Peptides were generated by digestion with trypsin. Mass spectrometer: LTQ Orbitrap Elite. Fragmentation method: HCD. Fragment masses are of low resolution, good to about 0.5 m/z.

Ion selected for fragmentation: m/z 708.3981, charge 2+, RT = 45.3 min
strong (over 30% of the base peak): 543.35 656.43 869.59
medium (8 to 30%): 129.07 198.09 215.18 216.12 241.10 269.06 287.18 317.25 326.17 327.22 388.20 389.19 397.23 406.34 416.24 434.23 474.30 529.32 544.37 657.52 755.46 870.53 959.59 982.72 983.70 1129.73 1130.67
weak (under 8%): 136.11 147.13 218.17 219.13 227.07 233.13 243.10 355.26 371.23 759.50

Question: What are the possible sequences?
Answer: GGTAFINVIPEVAK
Estimated probability: 0.99

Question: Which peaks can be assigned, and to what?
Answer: y1-18 at 129.07, y1 at 147.13, b3-18 at 198.09, b3 at 216.12, y2 at 218.17, b4-18 at 269.06, b4 at 287.18, y3 at 317.25, a5 at 406.34, b5-18 at 416.24, b5 at 434.23, b6-18 at 529.32, y5 at 543.35, y5 isotope at 544.37, y6 at 656.43, y6 isotope at 657.52, y7 at 755.46, y8 at 869.59, y8 isotope at 870.53, y9 at 982.72, y9 isotope at 983.70, y10 at 1129.73, y10 isotope at 1130.67

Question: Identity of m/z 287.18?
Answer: The ion observed at m/z 287.18 is b4. It represents the first 4 residues (GGTA), charge 1+.

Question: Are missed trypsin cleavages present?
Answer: There are none.